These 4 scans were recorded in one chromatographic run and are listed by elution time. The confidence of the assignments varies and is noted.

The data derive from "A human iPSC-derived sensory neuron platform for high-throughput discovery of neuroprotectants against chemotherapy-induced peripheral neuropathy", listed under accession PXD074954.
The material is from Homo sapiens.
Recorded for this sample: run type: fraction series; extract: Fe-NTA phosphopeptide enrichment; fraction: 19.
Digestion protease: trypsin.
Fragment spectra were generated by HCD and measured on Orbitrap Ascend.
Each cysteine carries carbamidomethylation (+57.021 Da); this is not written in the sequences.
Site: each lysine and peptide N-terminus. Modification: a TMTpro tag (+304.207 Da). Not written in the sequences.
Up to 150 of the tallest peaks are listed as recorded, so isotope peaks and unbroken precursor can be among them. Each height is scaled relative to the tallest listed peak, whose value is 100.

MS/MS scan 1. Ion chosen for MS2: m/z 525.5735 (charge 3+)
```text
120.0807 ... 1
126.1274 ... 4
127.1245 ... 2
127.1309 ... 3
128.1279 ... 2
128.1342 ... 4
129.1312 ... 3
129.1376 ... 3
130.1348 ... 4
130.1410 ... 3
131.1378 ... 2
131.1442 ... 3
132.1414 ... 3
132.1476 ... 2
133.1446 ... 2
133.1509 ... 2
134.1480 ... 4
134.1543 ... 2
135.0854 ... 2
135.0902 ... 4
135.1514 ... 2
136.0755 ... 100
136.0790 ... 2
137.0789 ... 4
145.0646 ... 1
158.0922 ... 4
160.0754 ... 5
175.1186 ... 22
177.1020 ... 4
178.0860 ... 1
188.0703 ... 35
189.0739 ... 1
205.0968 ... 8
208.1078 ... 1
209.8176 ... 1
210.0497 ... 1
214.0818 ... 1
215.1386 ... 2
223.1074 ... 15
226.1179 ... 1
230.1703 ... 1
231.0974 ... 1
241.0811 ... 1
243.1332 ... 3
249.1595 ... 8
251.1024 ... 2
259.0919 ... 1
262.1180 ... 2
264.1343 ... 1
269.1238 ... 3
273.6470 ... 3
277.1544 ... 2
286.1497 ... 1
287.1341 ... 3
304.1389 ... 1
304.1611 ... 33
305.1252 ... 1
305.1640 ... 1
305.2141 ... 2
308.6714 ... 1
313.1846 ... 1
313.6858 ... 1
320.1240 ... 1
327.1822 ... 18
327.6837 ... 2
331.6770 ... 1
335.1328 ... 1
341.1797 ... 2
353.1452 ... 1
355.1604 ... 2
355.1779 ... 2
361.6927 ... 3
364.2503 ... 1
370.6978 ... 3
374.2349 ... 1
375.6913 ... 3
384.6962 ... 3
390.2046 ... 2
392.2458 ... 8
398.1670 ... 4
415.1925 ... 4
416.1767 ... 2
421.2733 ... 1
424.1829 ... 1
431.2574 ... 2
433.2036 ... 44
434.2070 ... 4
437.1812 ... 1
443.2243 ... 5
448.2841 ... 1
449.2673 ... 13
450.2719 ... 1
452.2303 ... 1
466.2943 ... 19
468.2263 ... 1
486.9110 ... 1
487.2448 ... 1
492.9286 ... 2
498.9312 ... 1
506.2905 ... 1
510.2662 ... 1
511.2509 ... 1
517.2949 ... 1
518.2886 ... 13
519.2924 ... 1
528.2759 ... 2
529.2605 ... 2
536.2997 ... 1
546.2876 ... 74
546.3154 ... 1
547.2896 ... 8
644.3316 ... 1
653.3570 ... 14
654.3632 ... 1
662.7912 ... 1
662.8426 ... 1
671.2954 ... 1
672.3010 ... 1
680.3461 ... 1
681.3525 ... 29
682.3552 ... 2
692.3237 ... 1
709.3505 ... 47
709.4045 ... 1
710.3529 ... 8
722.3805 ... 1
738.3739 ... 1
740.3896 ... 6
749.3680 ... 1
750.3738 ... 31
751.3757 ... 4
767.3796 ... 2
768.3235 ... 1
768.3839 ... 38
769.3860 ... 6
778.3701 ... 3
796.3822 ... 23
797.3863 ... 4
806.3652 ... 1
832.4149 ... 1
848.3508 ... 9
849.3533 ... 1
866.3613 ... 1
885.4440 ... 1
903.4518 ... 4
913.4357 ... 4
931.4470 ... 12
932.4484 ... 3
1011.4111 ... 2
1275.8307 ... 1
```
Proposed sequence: SGS(+79.97)YSYLEER - 0.99
Mass error: +0.0 ppm; Intensity explained: 72%; Protein match: Protein phosphatase 1 regulatory subunit 12A (PPP1R12A, O14974); Protein positions: 908-917; Order not fixed by the main ion series: S3-Y4
Assignments:
y1	175.1186
y2	304.1611
y3	433.2036
y4	546.2876
y4^2	273.6470
y5	709.3505
y5^2	355.1779
y6	796.3822
b1	392.2458
b2	449.2673
b5	866.3613
y1-NH3	158.0922
y2-H2O	286.1497
y2-NH3	287.1341
y3-H2O	415.1925
y3-NH3	416.1767
y4-H2O	528.2759
y4-NH3	529.2605
y5-NH3	692.3237
y6-H2O	778.3701
b2-H2O	431.2574
b3-H3PO4	518.2886
b4-H3PO4	681.3525
b5-H3PO4	768.3839
b5-H2O	848.3508
b6-H3PO4	931.4470
b6-H2O	1011.4111
a1	364.2503
a2	421.2733
int(LE-CO)	215.1386
int(YS-CO)	223.1074
int(EE-CO)	231.0974
int(EE-H2O)	241.0811
int(LE)	243.1332
int(YL-CO)	249.1595
int(YS)	251.1024
int(EE)	259.0919
int(YL)	277.1544
Imm-Y	136.0755
cleaved tag	305.2141
tag reporter	126.1274
tag reporter	127.1245
tag reporter	127.1309
tag reporter	128.1279
tag reporter	128.1342
tag reporter	129.1312
tag reporter	129.1376
tag reporter	130.1348
tag reporter	130.1410
tag reporter	131.1378
tag reporter	131.1442
tag reporter	132.1414
tag reporter	132.1476
tag reporter	133.1446
tag reporter	133.1509
tag reporter	134.1480
tag reporter	134.1543
tag reporter	135.1514
Imm-Y M+1	137.0789
y2 M+1	305.1640
y3 M+1	434.2070
b2 M+1	450.2719
b3-H3PO4 M+1	519.2924
y4 M+1	547.2896
b4-H3PO4 M+1	682.3552
y5 M+1	710.3529
b5-H3PO4 M+1	769.3860
y6 M+1	797.3863
b5-H2O M+1	849.3533
b6-H3PO4 M+1	932.4484

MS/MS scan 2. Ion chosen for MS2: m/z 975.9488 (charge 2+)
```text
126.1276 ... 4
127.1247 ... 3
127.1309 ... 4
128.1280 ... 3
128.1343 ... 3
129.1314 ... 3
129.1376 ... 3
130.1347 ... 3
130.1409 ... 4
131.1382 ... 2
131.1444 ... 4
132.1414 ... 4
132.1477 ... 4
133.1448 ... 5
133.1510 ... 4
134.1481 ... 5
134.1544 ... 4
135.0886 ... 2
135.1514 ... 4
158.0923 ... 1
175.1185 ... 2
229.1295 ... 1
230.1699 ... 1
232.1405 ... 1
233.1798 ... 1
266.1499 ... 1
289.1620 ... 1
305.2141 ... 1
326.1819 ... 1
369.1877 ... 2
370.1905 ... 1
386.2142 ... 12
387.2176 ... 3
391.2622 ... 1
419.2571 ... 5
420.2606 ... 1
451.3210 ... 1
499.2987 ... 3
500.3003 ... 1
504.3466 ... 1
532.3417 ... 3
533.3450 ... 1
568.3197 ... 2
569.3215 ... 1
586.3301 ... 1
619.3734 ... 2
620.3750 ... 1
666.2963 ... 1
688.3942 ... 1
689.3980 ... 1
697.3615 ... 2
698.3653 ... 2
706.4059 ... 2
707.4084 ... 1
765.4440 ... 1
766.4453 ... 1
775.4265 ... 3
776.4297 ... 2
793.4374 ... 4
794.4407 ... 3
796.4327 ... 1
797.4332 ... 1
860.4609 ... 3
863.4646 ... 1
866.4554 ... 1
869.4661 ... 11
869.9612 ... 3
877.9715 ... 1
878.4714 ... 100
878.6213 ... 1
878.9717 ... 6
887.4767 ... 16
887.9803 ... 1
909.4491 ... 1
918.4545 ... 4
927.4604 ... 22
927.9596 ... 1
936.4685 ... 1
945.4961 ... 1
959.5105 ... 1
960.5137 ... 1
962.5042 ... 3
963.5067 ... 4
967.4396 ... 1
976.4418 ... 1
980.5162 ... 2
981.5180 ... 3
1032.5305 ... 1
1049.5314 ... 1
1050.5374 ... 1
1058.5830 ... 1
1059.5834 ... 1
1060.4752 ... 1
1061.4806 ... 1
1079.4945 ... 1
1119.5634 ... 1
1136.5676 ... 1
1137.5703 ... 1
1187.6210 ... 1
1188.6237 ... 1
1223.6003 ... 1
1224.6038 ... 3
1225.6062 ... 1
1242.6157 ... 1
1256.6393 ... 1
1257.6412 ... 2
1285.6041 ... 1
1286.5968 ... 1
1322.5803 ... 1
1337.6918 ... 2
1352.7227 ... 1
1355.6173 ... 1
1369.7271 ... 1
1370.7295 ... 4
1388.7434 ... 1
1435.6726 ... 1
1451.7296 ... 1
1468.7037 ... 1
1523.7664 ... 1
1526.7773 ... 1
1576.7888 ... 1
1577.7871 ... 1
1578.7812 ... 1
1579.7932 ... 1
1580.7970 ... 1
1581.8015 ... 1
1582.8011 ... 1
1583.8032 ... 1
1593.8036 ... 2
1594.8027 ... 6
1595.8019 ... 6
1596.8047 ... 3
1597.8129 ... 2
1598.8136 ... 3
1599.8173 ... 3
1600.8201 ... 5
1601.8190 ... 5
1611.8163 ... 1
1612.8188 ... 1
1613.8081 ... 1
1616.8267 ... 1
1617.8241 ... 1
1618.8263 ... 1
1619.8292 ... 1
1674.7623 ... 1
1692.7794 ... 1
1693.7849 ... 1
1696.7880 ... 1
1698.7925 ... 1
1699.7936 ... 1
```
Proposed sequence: NISSS(+79.97)PSVES(+79.97)LPGGR - 0.80 or NISSSPS(+79.97)VES(+79.97)LPGGR - 0.15
The doubt is over which residue is modified.
Protein match: TBC1 domain family member 5 (TBC1D5, Q92609); Protein positions: 535-549
Assignments for the leading candidate:
y1	175.1185
y2	232.1405
y3	289.1620
y4	386.2142
y5	499.2987
y6	666.2963
b1	419.2571
b2	532.3417
b3	619.3734
b4	706.4059
b9	1285.6041
y1-NH3	158.0923
y4-NH3	369.1877
y6-H3PO4	568.3197
y7-H3PO4	697.3615
y8-H3PO4	796.4327
y10-H3PO4	980.5162
y10-H2O	1060.4752
b4-H2O	688.3942
b5-H3PO4	775.4265
b7-H3PO4	959.5105
b8-H3PO4	1058.5830
b9-H3PO4	1187.6210
a1	391.2622
a2	504.3466
prec-NH3^2	967.4396
cleaved tag	305.2141
tag reporter	126.1276
tag reporter	127.1247
tag reporter	127.1309
tag reporter	128.1280
tag reporter	128.1343
tag reporter	129.1314
tag reporter	129.1376
tag reporter	130.1347
tag reporter	130.1409
tag reporter	131.1382
tag reporter	131.1444
tag reporter	132.1414
tag reporter	132.1477
tag reporter	133.1448
tag reporter	133.1510
tag reporter	134.1481
tag reporter	134.1544
tag reporter	135.1514
y4-NH3 M+1	370.1905
y4 M+1	387.2176
b1 M+1	420.2606
y5 M+1	500.3003
b2 M+1	533.3450
y6-H3PO4 M+1	569.3215
b3 M+1	620.3750
y7-H3PO4 M+1	698.3653
b4 M+1	707.4084
b5-H3PO4 M+1	776.4297
b7-H3PO4 M+1	960.5137
b8-H3PO4 M+1	1059.5834
b9 M+1	1286.5968

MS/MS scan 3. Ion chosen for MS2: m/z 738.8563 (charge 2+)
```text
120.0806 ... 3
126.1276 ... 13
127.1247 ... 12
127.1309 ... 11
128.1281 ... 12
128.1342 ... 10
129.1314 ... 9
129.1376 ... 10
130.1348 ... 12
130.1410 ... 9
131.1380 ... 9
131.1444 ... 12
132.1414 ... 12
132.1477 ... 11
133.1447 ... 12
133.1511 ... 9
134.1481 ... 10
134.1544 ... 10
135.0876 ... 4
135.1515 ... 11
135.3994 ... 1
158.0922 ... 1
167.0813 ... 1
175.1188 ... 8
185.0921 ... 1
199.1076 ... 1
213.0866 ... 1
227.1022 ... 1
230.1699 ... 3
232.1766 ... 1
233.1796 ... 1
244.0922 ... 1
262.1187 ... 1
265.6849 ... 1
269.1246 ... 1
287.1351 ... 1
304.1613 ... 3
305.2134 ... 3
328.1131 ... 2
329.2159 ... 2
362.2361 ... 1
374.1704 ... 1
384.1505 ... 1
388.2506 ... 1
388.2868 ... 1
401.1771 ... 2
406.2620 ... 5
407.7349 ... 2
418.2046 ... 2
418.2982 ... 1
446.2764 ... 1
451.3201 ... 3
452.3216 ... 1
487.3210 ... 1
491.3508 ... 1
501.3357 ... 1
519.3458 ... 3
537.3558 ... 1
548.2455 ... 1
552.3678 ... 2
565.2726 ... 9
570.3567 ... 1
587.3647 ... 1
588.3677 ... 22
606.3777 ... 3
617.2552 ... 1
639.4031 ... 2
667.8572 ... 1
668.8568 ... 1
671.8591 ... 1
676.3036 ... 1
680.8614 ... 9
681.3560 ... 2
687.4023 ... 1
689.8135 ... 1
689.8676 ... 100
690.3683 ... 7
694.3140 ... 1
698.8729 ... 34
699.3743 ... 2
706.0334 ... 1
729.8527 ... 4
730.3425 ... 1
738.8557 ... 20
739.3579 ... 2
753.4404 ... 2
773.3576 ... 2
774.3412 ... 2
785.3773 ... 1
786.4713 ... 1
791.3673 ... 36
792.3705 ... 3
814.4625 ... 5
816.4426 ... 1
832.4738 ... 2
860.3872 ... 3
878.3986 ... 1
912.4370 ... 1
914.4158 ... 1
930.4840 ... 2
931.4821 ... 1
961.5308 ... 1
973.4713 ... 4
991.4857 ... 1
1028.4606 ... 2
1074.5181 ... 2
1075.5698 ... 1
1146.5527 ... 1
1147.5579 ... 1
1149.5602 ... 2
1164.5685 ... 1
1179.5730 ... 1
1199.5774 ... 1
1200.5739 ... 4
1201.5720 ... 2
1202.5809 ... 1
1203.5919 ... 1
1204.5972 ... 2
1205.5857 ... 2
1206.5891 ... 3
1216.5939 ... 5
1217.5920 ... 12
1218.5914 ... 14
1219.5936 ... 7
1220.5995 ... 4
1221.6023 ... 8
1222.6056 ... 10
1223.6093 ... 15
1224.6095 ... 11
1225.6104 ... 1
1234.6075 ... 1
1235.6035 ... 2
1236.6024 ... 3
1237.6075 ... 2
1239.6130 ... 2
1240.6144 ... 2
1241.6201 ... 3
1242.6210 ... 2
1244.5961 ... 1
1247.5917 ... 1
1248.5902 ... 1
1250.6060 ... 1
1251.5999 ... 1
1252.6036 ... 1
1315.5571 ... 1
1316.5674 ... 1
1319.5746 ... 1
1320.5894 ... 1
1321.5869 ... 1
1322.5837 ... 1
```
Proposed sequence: TLS(+79.97)PEFNER - 0.99
Mass error: -0.1 ppm; Intensity explained: 65%; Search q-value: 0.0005; Protein match: Extended synaptotagmin-1 (ESYT1, Q9BSJ8); Protein positions: 1032-1040; Order not fixed by the main ion series: none
Assignments:
y1	175.1188
y2	304.1613
y3	418.2046
y4	565.2726
y5	694.3140
y6	791.3673
b1	406.2620
b2	519.3458
b5	912.4370
y1-NH3	158.0922
y2-NH3	287.1351
y3-NH3	401.1771
y4-NH3	548.2455
y5-H2O	676.3036
y6-H2O	773.3576
y6-NH3	774.3412
y7-H3PO4	860.3872
y8-H3PO4	973.4713
b2-H2O	501.3357
b3-H3PO4	588.3677
b5-H3PO4	814.4625
b6-H3PO4	961.5308
b7-H3PO4	1075.5698
a2	491.3508
prec-H3PO4^2	689.8676
prec-H2O^2	729.8527
prec-NH3^2	730.3425
prec^2	738.8557
int(PE-CO)	199.1076
int(PE)	227.1022
int(NE)	244.0922
int(FN)	262.1187
int(PEF)	374.1704
int(PEFNE)	617.2552
Imm-F	120.0806
cleaved tag	305.2134
tag reporter	126.1276
tag reporter	127.1247
tag reporter	127.1309
tag reporter	128.1281
tag reporter	128.1342
tag reporter	129.1314
tag reporter	129.1376
tag reporter	130.1348
tag reporter	130.1410
tag reporter	131.1380
tag reporter	131.1444
tag reporter	132.1414
tag reporter	132.1477
tag reporter	133.1447
tag reporter	133.1511
tag reporter	134.1481
tag reporter	134.1544
tag reporter	135.1515
prec-H3PO4^2 M+1	690.3683
prec^2 M+1	739.3579
y6 M+1	792.3705

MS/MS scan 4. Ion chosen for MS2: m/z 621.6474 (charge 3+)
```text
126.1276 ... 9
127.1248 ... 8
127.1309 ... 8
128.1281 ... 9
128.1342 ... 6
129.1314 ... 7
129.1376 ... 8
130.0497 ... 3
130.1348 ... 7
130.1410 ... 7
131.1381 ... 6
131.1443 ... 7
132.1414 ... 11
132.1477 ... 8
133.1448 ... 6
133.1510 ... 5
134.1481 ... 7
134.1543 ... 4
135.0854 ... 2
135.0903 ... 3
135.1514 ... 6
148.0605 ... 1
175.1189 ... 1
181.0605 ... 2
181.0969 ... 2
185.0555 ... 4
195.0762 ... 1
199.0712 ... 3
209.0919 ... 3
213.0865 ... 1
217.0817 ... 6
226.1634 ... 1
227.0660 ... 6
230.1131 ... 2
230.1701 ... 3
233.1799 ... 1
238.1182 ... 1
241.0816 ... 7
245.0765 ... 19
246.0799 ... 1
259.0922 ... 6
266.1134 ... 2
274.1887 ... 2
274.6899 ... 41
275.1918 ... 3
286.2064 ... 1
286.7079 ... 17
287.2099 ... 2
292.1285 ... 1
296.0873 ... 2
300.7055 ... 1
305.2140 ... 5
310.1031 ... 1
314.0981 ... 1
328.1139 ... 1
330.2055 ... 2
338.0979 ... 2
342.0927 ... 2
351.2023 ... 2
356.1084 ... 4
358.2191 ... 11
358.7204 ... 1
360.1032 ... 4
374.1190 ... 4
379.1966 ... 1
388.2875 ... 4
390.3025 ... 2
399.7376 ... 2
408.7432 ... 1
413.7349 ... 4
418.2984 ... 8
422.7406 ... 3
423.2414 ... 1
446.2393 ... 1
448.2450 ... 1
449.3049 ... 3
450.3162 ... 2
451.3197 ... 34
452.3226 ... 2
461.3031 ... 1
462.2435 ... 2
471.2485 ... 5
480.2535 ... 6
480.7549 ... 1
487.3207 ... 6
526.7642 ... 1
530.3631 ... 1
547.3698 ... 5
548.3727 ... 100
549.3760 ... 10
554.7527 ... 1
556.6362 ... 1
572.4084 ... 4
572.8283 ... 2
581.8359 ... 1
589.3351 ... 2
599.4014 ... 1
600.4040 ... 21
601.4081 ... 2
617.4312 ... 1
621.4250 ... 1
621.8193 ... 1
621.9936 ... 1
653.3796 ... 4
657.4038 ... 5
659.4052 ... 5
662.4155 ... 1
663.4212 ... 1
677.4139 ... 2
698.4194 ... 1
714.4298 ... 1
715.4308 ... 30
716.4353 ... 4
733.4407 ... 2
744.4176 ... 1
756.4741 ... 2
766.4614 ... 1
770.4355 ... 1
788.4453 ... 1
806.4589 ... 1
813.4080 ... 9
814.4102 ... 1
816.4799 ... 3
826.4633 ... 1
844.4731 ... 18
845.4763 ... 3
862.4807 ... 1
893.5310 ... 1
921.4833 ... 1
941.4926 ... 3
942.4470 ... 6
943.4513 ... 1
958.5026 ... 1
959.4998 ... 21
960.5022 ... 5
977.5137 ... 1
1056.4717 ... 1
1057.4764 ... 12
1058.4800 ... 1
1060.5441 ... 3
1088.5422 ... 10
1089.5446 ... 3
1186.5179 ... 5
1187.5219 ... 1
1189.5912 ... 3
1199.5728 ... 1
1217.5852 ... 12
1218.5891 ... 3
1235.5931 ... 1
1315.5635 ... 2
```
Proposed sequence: LS(+79.97)LDEDEEPK - 0.99
Mass error: -0.2 ppm; Intensity explained: 77%; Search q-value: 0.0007; Protein match: Adhesion G protein-coupled receptor B2 (ADGRB2, O60241); Protein positions: 1274-1283; Order not fixed by the main ion series: S2-D4
Assignments:
y1	451.3197
y1^2	226.1634
y2	548.3727
y2^2	274.6899
y3	677.4139
y4	806.4589
y5	921.4833
b1	418.2984
b4	813.4080
b5	942.4470
b6	1057.4764
b7	1186.5179
b8	1315.5635
y2-H2O	530.3631
y3-H2O	659.4052
y3-H2O^2	330.2055
y4-H2O	788.4453
b2-H3PO4	487.3207
b3-H3PO4	600.4040
b4-H3PO4	715.4308
b5-H3PO4	844.4731
b6-H3PO4	959.4998
b7-H3PO4	1088.5422
b8-H3PO4	1217.5852
a1	390.3025
int(DE-CO)	217.0817
int(DE-H2O)	227.0660
int(EE-H2O)	241.0816
int(DE)	245.0765
int(EE)	259.0922
int(DED-H2O)	342.0927
int(EDE-H2O)	356.1084
int(DED)	360.1032
int(EDE)	374.1190
cleaved tag	305.2140
tag reporter	126.1276
tag reporter	127.1248
tag reporter	127.1309
tag reporter	128.1281
tag reporter	128.1342
tag reporter	129.1314
tag reporter	129.1376
tag reporter	130.1348
tag reporter	130.1410
tag reporter	131.1381
tag reporter	131.1443
tag reporter	132.1414
tag reporter	132.1477
tag reporter	133.1448
tag reporter	133.1510
tag reporter	134.1481
tag reporter	134.1543
tag reporter	135.1514
int(DE) M+1	246.0799
y2^2 M+1	275.1918
y1 M+1	452.3226
y2 M+1	549.3760
b3-H3PO4 M+1	601.4081
b4-H3PO4 M+1	716.4353
b4 M+1	814.4102
b5-H3PO4 M+1	845.4763
b5 M+1	943.4513
b6-H3PO4 M+1	960.5022
b6 M+1	1058.4800
b7-H3PO4 M+1	1089.5446
b7 M+1	1187.5219
b8-H3PO4 M+1	1218.5891